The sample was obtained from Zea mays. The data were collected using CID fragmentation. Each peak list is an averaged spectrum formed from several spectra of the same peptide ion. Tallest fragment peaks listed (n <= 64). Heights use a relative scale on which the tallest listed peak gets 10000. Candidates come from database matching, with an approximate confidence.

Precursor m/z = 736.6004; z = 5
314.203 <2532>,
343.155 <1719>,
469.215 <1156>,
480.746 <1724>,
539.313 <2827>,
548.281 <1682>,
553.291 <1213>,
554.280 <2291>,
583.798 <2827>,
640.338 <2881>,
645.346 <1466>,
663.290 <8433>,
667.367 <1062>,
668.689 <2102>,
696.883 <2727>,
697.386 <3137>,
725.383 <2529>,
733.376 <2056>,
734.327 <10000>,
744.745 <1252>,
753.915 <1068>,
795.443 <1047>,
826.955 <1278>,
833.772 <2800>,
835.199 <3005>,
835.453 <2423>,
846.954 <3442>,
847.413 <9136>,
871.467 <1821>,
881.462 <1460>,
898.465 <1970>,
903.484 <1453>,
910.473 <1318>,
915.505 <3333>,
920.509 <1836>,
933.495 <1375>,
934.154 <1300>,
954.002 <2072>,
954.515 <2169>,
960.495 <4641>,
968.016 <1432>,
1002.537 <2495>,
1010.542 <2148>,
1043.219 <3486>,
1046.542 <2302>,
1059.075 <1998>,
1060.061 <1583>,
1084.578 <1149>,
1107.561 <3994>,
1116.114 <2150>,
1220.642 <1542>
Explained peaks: [(469.215, "y3 +MYR"), (663.290, "y5 +GH"), (734.327, "y6 +A"), (847.413, "y7 +I"), (960.495, "y8 +L"), (480.746, "y8++"), (1107.561, "y9 +F"), (554.280, "y9++"), (1220.642, "y10 +L"), (667.367, "y11++ +I"), (833.772, "y22+++"), (871.467, "y23+++ +L"), (933.495, "y24+++ +W"), (343.155, "b4"), (553.291, "b6 +PI"), (881.462, "b10"), (539.313, "internal PITGGL")]
Top candidate: GGLDPITGGLWLSDIAHHHLAIAILFLIAGHMYR, fairly high, 90%
Modifications: none
Molecular formula: C172H264N46O42S
Intensity explained: 44%
Source protein: Photosystem I P700 chlorophyll a apoprotein A1 (psaA, P04966)
Location: 278-311
Residues whose order the peaks leave open: G1-D4, P5-I6, T7-L10, S13-A23, G30-H31, M32-R34